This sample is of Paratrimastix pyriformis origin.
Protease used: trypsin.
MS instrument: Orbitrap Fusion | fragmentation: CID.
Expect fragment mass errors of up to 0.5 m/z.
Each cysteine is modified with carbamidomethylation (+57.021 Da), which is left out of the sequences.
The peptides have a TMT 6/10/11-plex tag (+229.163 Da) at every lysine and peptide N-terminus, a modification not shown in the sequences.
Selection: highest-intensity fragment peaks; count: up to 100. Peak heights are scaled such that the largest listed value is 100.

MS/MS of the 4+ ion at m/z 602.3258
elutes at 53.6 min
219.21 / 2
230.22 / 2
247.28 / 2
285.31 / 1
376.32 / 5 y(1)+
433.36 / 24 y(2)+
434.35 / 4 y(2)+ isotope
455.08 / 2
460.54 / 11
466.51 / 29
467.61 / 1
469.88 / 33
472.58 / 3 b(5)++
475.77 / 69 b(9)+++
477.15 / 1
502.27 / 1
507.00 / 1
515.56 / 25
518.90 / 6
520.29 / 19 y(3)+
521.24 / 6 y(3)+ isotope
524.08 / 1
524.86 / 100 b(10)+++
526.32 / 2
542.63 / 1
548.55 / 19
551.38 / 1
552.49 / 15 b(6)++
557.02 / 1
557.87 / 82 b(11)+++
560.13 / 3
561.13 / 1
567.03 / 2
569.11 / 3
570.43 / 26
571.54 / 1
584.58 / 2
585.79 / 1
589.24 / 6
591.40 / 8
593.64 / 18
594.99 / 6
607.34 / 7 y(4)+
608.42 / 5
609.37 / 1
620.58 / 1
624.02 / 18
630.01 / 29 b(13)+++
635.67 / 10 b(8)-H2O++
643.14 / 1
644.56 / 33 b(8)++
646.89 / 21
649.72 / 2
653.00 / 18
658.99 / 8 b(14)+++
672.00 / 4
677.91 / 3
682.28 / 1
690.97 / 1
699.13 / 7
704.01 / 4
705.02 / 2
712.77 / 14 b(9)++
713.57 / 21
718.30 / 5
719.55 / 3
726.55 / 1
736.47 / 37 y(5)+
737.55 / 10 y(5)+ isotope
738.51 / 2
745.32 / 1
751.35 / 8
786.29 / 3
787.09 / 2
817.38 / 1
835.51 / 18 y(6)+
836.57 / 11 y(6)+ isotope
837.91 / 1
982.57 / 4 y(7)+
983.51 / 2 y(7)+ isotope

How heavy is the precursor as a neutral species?
Computed: 2405.274 Da. Method: (m/z − 1.00728) × 4.

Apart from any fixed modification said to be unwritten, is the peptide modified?
None to report.

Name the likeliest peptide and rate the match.
KNNGACPSHFVESSGK - near certain

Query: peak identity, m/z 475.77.
m/z: 475.77 | Ion: b(9)+++ | Description: the first 9 residues (KNNGACPSH), charge 3+

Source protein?
40S ribosomal protein S19-1 (PAPYR_9405, A0ABQ8UC38), residues 93 to 108.